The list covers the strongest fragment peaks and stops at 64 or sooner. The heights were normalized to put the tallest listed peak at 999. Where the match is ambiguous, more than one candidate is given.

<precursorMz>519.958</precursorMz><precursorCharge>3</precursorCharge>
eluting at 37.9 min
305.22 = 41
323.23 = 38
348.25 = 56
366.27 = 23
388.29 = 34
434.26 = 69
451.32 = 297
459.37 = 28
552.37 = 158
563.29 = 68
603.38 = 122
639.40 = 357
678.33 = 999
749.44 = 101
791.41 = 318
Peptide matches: {"[TMTpro]-EEDLQSTK[TMTpro]": "very strong"}
Formula: C54[13C]14H114N12[15N]4O24; Monoisotopic mass: 1556.8543 Da; Bond coverage: 6 of 7; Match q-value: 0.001; Precursor neutral mass: 1556.852 Da
Peaks accounted for:
305.22 = 41 <whole tag>
323.23 = 38 <unknown>
348.25 = 56 <unknown>
366.27 = 23 <unknown>
388.29 = 34 <unknown>
434.26 = 69 <b1>
451.32 = 297 <y1>
459.37 = 28 <unknown>
552.37 = 158 <y2>
563.29 = 68 <unknown>
603.38 = 122 <unknown>
639.40 = 357 <y3>
678.33 = 999 <b3>
749.44 = 101 <unknown>
791.41 = 318 <b4>

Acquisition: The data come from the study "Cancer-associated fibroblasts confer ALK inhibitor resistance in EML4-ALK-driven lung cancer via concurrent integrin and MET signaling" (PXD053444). This sample is of Homo sapiens origin. The study asks how cancer-associated fibroblasts make EML4-ALK-driven non-small cell lung cancer cells resistant to ALK kinase inhibitors. Cell-type-specific labelling with amino acid precursors (CTAP) was combined with TMTpro 16-plex expression proteomics to compare cancer cells in monoculture and in coculture with fibroblasts, treated with vehicle (DMSO) or an ALK inhibitor, with 4 replicates each. All runs here are high-pH fractions of one multiplexed pool. Sample conditions: run type: fraction series; extract: whole proteome (no phospho-enrichment); tmt channels: vehicle (DMSO) or ALK inhibitor (AL1), monoculture or coculture with fibroblasts, 4 replicates each; fraction: 05. The peptides come from proteins digested with trypsin. The peptides were measured on Q Exactive.